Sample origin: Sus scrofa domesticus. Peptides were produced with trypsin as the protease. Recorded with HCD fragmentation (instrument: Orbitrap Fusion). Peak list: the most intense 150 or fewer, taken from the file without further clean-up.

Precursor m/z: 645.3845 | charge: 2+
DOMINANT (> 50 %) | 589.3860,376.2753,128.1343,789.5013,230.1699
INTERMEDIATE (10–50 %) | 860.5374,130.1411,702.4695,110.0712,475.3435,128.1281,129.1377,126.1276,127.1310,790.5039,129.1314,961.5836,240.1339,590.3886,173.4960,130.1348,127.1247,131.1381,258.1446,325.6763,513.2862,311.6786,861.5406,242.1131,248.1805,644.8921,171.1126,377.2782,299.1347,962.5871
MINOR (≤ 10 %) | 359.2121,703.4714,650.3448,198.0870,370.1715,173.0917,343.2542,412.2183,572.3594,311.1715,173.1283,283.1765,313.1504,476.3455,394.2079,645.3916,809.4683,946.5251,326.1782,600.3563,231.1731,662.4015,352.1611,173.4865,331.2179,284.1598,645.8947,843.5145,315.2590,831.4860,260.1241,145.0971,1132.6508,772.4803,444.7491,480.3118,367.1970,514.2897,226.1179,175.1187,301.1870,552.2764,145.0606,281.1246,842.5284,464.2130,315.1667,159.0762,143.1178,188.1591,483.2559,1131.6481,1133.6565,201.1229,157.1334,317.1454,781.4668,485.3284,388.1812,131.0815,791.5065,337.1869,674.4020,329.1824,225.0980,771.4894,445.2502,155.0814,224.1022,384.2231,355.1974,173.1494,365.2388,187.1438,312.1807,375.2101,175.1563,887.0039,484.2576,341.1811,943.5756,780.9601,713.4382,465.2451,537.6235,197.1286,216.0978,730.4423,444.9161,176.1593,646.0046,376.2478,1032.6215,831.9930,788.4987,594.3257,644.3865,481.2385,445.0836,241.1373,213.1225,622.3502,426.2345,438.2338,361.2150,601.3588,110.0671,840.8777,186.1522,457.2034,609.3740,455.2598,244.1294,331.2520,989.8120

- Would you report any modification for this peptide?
  Yes, the peptide has a TMT 6/10/11-plex tag on K11.

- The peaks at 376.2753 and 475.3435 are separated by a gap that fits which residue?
  The peaks are 99.0682 apart, matching valine (V) with residue mass 99.0684.

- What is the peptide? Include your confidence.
  LGSATASINVK[TMT6plex]
Conf.: secure, 99%

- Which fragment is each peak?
  y3 (589.3860) | y1 (376.2753) | reporter ion (128.1343) | y5 (789.5013) | intact tag (230.1699) | y6 (860.5374) | reporter ion (130.1411) | y4 (702.4695) | y2 (475.3435) | reporter ion (128.1281) | reporter ion (129.1377) | reporter ion (126.1276) | reporter ion (127.1310) | y5 isotope (790.5039) | reporter ion (129.1314) | y7 (961.5836) | b3-H2O (240.1339) | y3 isotope (590.3886) | reporter ion (130.1348) | reporter ion (127.1247) | reporter ion (131.1381) | b3 (258.1446) | y6 isotope (861.5406) | int SAT-H2O (242.1131) | b2 (171.1126) | y1 isotope (377.2782) | y7 isotope (962.5871) | y4 isotope (703.4714) | int GSA-H2O (198.0870) | int AT (173.0917) | b5-H2O (412.2183) | y3-NH3 (572.3594) | b4-H2O (311.1715) | int SI-CO (173.1283) | y2 isotope (476.3455) | intact tag isotope (231.1731) | y6-NH3 (843.5145) | int SAT (260.1241) | int AT-CO (145.0971) | y5-NH3 (772.4803) | int ATA-H2O (226.1179) | a4 (301.1870) | int GS (145.0606) | y6-H2O (842.5284) | int SIN (315.1667) | int SA (159.0762) | a2 (143.1178) | b6-H2O (483.2559) | int SI (201.1229) | int GSAT (317.1454) | int SA-CO (131.0815) | y5 2nd isotope (791.5065) | b4 (329.1824) | y5-H2O (771.4894) | int AT-H2O (155.0814) | y7-H2O (943.5756) | int GSA (216.0978) | y8 (1032.6215) | b3-H2O isotope (241.1373) | int ATA (244.1294)

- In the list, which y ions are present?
  y1, y2, y3, y4, y5, y6, y7 and y8.

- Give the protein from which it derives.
  Titin (A0A480SN35), residues 9240 to 9250 (not unique: other genes encoding it, 18).

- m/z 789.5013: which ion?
  m/z 789.5013 is y5: the last 5 residues (SINVK), charge 1+.